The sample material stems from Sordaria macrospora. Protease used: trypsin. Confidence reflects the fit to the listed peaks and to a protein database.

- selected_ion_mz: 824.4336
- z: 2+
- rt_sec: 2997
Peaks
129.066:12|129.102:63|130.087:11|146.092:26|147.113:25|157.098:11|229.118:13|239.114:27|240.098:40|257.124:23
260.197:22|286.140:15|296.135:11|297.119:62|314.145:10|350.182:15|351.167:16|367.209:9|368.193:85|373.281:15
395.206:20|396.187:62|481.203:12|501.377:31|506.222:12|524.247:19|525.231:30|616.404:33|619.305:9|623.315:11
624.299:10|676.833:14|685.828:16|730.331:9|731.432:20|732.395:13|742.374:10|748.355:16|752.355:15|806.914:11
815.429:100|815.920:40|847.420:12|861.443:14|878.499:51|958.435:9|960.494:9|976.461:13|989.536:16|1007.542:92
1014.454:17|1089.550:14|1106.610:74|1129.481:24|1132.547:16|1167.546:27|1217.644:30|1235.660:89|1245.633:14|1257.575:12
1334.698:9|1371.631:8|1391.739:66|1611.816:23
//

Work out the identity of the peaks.
129.10 is y1-H2O, 130.09 is y1-NH3, 147.11 is y1, 157.10 is int. GV, 229.12 is int. VE, 239.11 is b2-H2O, 240.10 is b2-NH3, 257.12 is b2, 260.20 is y2, 286.14 is int. GVE, 296.14 is b3-H2O, 297.12 is b3-NH3, 314.15 is b3, 373.28 is y3, 395.21 is b4-H2O, 396.19 is b4-NH3, 501.38 is y4, 506.22 is int. FDDK, 524.25 is b5-H2O, 525.23 is b5-NH3, 616.40 is y5, 623.32 is b6-H2O, 624.30 is b6-NH3, 685.83 is b12-H2O^2, 731.43 is y6, 742.37 is b13-H2O^2, 752.36 is b7-H2O, 815.43 is p-H2O^2, 815.92 is p-NH3^2, 878.50 is y7, 989.54 is y8-H2O, 1007.54 is y8, 1014.45 is b9-H2O, 1106.61 is y9, 1129.48 is b10-H2O, 1217.64 is y10-H2O, 1235.66 is y10, 1257.58 is b11-H2O, 1371.63 is b12-NH3, 1391.74 is y12

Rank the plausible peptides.
QQGVEVEFDDKLLK
Estimated confidence: confident, 99%

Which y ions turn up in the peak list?
y1, y2, y3, y4, y5, y6, y7, y8, y9, y10 and y12.

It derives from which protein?
Ubiquitin-activating enzyme E1 1 (SMACR_01774, A0A8S9A3E3), residues 347 to 360.

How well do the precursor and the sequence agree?
The calculated m/z is 824.4331, so the error is +0.7 ppm.

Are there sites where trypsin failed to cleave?
Missed cleavages: 1; C-terminal to K11.